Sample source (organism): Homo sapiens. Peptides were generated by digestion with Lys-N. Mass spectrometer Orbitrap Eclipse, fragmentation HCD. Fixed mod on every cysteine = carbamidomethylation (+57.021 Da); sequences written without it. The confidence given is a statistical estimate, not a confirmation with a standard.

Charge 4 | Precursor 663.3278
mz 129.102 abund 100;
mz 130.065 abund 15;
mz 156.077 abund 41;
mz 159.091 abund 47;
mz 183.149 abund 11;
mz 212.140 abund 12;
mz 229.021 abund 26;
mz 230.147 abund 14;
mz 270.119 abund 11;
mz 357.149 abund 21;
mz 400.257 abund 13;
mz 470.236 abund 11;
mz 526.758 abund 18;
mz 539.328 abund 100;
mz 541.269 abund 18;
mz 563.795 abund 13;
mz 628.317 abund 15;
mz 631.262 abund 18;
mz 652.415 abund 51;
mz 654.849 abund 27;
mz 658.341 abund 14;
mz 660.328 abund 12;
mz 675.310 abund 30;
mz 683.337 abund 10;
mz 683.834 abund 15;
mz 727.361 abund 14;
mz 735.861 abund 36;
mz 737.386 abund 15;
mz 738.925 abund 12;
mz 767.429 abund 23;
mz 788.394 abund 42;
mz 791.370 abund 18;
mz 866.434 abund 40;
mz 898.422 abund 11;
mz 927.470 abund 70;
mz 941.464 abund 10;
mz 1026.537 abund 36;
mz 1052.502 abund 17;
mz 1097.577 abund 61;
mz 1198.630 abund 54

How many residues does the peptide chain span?
It contains 23 residues.

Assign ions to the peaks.
156.08 [y1], 270.12 [y2], 357.15 [y3], 470.24 [y4], 541.27 [y5], 941.46 [y9], 563.80 [y11++], 628.32 [y12++], 735.86 [y14++], 737.39 [b6], 866.43 [b7], 1052.50 [b8], 526.76 [b8++], 791.37 [b13++], 683.34 [y13-H2O++], 683.83 [y13-NH3++], 727.36 [y14-NH3++], 159.09 [W immonium]

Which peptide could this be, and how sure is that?
KHIQETEWQSQEGKTGLEAISNH - firm, 99%
Likely co-fragmented peptide: KTAVCDIPPRGL/2 at m/z 663.86, with 230.15 [b2], 400.26 [b4], 539.33 [y5], 652.42 [y6], 675.31 [b6], 788.39 [b7], 927.47 [y8], 1026.54 [y9], 1097.58 [y10]